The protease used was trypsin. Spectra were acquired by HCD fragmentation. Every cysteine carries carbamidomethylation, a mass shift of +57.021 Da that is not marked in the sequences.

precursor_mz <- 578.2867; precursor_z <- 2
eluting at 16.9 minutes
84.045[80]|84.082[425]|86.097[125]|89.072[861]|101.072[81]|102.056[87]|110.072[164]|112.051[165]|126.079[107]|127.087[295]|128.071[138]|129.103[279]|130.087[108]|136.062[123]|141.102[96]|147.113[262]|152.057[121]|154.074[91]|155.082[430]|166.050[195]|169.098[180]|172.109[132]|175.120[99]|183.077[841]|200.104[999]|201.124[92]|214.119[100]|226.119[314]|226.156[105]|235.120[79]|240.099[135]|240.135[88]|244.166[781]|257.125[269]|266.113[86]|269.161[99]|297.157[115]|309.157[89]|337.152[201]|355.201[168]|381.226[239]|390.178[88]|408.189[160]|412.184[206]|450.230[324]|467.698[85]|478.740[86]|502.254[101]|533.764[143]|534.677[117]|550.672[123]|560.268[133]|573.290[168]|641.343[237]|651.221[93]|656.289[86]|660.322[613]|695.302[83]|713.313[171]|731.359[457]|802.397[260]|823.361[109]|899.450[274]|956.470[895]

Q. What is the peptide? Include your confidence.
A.
#1 AQGPAASAEEPK - 0.99

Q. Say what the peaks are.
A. [(84.045, "immonium E-H2O"), (84.082, "immonium K-NH3"), (101.072, "immonium Q"), (102.056, "immonium E"), (127.087, "internal GP-CO"), (129.103, "y1-H2O"), (130.087, "y1-NH3"), (141.102, "internal PA-CO"), (147.113, "y1"), (155.082, "internal GP"), (169.098, "internal PA"), (172.109, "a2"), (183.077, "b2-NH3"), (200.104, "b2"), (226.119, "internal GPA"), (226.156, "y2-H2O"), (240.099, "b3-NH3"), (240.135, "internal PAA"), (244.166, "y2"), (257.125, "b3"), (297.157, "internal GPAA"), (337.152, "b4-NH3"), (355.201, "y3-H2O"), (408.189, "b5-NH3"), (450.230, "y9++"), (478.740, "y10++"), (502.254, "y4"), (533.764, "y11-H2O++"), (573.290, "y5"), (660.322, "y6"), (731.359, "y7"), (802.397, "y8"), (899.450, "y9"), (956.470, "y10")]

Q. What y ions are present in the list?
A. y1, y2, y4, y5, y6, y7, y8, y9 and y10.

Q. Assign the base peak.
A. At m/z 200.104 the ion is b2, which denotes the first 2 residues (AQ), charge 1+.